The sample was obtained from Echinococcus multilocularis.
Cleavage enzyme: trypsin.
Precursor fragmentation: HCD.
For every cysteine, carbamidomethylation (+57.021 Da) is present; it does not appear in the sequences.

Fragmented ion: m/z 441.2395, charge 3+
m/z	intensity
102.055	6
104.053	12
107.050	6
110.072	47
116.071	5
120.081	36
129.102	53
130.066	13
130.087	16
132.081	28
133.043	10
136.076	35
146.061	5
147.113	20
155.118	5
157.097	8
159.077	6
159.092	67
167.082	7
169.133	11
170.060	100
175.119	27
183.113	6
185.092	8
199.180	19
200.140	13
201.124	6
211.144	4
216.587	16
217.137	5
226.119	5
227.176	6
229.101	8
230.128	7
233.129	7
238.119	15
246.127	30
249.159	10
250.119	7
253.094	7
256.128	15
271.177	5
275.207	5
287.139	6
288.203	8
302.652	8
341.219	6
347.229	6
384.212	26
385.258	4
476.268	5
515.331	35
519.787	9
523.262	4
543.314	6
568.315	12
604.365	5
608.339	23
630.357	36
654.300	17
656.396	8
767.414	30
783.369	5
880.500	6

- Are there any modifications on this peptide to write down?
  None to report.

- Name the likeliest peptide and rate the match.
  WPSALHDGAVLR
Est. probability: 99%

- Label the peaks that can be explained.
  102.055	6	n/a
104.053	12	n/a
107.050	6	n/a
110.072	47	imm. H
116.071	5	n/a
120.081	36	n/a
129.102	53	n/a
130.066	13	n/a
130.087	16	n/a
132.081	28	n/a
133.043	10	n/a
136.076	35	n/a
146.061	5	n/a
147.113	20	n/a
155.118	5	n/a
157.097	8	n/a
159.077	6	n/a
159.092	67	imm. W
167.082	7	n/a
169.133	11	n/a
170.060	100	n/a
175.119	27	y1
183.113	6	n/a
185.092	8	n/a
199.180	19	n/a
200.140	13	n/a
201.124	6	n/a
211.144	4	n/a
216.587	16	n/a
217.137	5	n/a
226.119	5	n/a
227.176	6	n/a
229.101	8	n/a
230.128	7	n/a
233.129	7	n/a
238.119	15	internal PSA-H2O
246.127	30	n/a
249.159	10	n/a
250.119	7	n/a
253.094	7	n/a
256.128	15	internal PSA
271.177	5	y2-NH3
275.207	5	n/a
287.139	6	n/a
288.203	8	y2
302.652	8	n/a
341.219	6	internal GAVL
347.229	6	n/a
384.212	26	y7^2
385.258	4	n/a
476.268	5	y9^2
515.331	35	y5
519.787	9	y10^2
523.262	4	n/a
543.314	6	n/a
568.315	12	y11^2
604.365	5	n/a
608.339	23	n/a
630.357	36	y6
654.300	17	n/a
656.396	8	n/a
767.414	30	y7
783.369	5	n/a
880.500	6	y8

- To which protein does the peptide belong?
  ADP dependent glucokinase (EmuJ_000539900, A0A068Y725), residues 500 to 511.